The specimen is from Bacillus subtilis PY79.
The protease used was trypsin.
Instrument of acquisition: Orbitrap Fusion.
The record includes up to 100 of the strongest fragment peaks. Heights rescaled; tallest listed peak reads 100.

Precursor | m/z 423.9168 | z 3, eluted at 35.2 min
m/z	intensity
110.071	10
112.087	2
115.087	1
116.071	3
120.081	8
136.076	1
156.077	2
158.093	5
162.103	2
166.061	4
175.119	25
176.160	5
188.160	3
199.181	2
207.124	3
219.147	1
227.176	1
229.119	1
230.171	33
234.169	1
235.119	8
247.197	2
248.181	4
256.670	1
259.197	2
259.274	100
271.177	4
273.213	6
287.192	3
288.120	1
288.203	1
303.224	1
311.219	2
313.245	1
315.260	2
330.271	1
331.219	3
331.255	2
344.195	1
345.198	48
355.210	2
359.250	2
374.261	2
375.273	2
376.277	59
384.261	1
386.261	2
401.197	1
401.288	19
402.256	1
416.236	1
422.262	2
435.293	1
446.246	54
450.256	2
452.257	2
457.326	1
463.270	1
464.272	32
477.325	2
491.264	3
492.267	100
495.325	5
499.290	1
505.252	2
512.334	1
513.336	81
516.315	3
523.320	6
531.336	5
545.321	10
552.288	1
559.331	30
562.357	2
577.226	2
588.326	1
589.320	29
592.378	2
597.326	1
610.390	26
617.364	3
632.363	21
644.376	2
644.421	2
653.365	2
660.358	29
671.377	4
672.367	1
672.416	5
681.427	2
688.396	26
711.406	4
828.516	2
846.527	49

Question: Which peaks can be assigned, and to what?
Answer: 110.071 is imm(H), 120.081 is imm(F), 207.124 is int PH-28, 230.171 is cleaved tag, 235.119 is int PH, 345.198 is b1, 359.250 is y1-17, 376.277 is y1, 464.272 is a2, 492.267 is b2, 495.325 is y2-18, 513.336 is y2, 589.320 is b3, 592.378 is y3-18, 610.390 is y3, 632.363 is a4, 660.358 is b4, 681.427 is y4

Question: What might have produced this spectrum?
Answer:
1. [+229.1629]-DFPAPHK[+229.1629] 0.99

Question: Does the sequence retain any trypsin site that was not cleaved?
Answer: No site was missed.

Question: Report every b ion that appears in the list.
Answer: b1, b2, b3 and b4.

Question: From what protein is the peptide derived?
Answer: Lactate utilization protein B (lutB, O07021), residues 453 to 459.

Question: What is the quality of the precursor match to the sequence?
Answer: Using the theoretical m/z of 423.9167, one obtains an error of +0.2 ppm.